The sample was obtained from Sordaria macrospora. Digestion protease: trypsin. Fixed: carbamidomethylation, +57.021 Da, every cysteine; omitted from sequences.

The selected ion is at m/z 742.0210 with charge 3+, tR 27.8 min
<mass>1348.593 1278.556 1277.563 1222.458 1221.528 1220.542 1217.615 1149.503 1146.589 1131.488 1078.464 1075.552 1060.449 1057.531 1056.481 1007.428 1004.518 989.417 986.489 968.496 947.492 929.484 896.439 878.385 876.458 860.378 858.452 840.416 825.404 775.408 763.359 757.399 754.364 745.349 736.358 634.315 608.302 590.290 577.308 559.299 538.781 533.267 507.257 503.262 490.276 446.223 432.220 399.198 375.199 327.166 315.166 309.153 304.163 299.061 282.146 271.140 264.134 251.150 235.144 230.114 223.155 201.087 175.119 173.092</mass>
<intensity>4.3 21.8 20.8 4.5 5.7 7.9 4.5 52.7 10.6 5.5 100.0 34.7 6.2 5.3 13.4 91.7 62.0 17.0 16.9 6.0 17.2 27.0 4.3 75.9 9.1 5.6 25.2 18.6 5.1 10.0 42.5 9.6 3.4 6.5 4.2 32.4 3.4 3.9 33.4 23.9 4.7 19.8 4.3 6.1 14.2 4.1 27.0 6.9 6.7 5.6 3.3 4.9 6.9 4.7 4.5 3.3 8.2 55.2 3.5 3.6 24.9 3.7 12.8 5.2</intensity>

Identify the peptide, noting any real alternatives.
HLPAASPTTAGAAAEDETTGAER (confidence 0.99)

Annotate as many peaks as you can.
- internal-TA, 173.092
- y1, 175.119
- internal-AE, 201.087
- a2, 223.155
- internal-AAS, 230.114
- b2, 251.150
- internal-AGAA, 271.140
- y2, 304.163
- internal-PAAS, 327.166
- y3, 375.199
- y4, 432.220
- b5, 490.276
- y5, 533.267
- b6-H2O, 559.299
- b6, 577.308
- y6, 634.315
- y7-H2O, 745.349
- b8-H2O, 757.399
- y7, 763.359
- b8, 775.408
- b9-H2O, 858.452
- y8-H2O, 860.378
- b9, 876.458
- y8, 878.385
- b10-H2O, 929.484
- b10, 947.492
- y9-H2O, 989.417
- b11, 1004.518
- y9, 1007.428
- y10-H2O, 1060.449
- b12, 1075.552
- y10, 1078.464
- y11-H2O, 1131.488
- b13, 1146.589
- y11, 1149.503
- y12, 1220.542
- y13, 1277.563
- y13 M+1, 1278.556
- y14, 1348.593

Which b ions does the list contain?
b2, b5, b6, b8, b9, b10, b11, b12 and b13.